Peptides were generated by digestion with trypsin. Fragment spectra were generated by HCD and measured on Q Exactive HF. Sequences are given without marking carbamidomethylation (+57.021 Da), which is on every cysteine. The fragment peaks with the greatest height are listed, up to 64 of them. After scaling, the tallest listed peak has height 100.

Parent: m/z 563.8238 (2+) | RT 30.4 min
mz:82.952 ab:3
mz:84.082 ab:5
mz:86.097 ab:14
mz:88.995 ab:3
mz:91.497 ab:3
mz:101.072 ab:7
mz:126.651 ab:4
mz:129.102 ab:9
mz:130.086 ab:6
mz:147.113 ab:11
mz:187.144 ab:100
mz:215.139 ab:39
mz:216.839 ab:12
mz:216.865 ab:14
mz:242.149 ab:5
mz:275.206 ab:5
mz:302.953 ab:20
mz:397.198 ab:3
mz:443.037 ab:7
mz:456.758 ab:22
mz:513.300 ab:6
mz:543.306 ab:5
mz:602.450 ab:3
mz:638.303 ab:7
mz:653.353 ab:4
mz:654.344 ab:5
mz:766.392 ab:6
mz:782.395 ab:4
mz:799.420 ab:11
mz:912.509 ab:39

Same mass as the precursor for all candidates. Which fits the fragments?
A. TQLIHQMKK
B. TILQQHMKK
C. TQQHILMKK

The answer is TILQQHMKK, option B. b and y ions that find a matching peak: 3 for A, 8 for B and 3 for C.

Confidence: 0.99
Peak identities: a2+ 187.144; b2+ 215.139; y7+ 912.509; y7++ 456.758; immonium L/I 86.097; y1+ 147.113; y6+ 799.420; y1-H2O+ 129.102; immonium Q 101.072; y1-NH3+ 130.086; y8++ 513.300; y4+ 543.306; y2+ 275.206; immonium K-NH3 84.082; int LQ 242.149; y5-NH3+ 654.344; y6-NH3+ 782.395